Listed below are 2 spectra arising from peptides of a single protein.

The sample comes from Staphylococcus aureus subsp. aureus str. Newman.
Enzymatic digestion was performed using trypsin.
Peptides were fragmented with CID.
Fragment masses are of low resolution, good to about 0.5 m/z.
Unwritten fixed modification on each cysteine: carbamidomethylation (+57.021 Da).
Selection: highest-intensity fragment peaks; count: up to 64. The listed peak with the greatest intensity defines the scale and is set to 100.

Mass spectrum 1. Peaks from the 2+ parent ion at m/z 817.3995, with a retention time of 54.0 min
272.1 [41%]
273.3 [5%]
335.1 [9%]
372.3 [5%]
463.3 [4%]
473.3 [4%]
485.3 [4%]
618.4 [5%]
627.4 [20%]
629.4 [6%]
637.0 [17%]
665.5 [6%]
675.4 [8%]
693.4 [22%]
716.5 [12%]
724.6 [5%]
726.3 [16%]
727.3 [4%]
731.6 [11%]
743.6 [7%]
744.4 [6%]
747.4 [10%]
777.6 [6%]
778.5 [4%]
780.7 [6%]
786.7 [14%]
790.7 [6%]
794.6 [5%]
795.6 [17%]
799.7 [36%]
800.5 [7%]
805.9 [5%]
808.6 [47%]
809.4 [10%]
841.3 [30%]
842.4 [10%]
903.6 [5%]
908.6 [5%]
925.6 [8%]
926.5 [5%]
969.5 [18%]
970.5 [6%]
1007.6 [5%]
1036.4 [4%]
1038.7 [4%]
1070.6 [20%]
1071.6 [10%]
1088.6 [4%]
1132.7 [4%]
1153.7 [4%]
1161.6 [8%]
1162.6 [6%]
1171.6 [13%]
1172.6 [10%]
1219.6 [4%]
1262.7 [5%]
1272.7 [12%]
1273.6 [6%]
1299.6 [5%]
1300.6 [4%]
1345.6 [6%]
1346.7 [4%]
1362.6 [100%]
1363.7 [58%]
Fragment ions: y2 = 335.1 | b4 = 463.3 | y7++ = 485.3 | y4 = 627.4 | y10++ = 637.0 | b6 = 665.5 | y11++ = 693.4 | y5 = 726.3 | y5 13C = 727.3 | precursor-H2O++ = 808.6 | y6 = 841.3 | y6 13C = 842.4 | b8 = 908.6 | y7 = 969.5 | y7 13C = 970.5 | b9 = 1007.6 | y8 = 1070.6 | y8 13C = 1071.6 | y9 = 1171.6 | y9 13C = 1172.6 | y10 = 1272.7 | y10 13C = 1273.6 | b11 = 1299.6 | b11 13C = 1300.6
Proposed peptides:
  FTITTTKDVYECR: 0.99

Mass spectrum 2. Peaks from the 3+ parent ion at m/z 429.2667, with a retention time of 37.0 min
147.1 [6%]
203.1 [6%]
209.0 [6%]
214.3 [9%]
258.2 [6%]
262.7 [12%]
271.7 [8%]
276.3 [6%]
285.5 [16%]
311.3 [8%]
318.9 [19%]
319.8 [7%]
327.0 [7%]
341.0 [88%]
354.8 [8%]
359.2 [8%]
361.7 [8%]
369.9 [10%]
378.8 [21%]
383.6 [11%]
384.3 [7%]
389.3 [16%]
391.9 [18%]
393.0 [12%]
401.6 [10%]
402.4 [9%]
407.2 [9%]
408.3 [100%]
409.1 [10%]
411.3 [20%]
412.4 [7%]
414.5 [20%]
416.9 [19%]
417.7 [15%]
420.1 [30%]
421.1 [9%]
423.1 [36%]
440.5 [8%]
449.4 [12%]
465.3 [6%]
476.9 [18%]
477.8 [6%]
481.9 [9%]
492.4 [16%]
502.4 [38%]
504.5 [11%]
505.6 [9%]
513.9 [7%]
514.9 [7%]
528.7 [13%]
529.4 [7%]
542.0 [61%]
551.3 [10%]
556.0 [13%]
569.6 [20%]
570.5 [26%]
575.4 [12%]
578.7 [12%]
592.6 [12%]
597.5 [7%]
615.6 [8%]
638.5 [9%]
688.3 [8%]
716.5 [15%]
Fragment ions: y1 = 147.1 | y2-H2O = 258.2 | y2 = 276.3 | y3 = 389.3 | b8-H2O++ = 440.5 | b8++ = 449.4 | y4 = 502.4 | b5 or b10++ = 570.5 | y5 = 615.6 | y6 = 716.5
Proposed peptides:
  RKGIDTLIIEK: 0.99

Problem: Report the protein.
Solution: Pyridine nucleotide-disulphide oxidoreductase (NWMN_1388, A0A0H3K8L5).

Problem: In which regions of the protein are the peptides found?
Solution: RKGIDTLIIEK (24-34), FTITTTKDVYECR (107-119).

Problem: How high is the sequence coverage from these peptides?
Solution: Of 328 residues, they cover 24 (7%).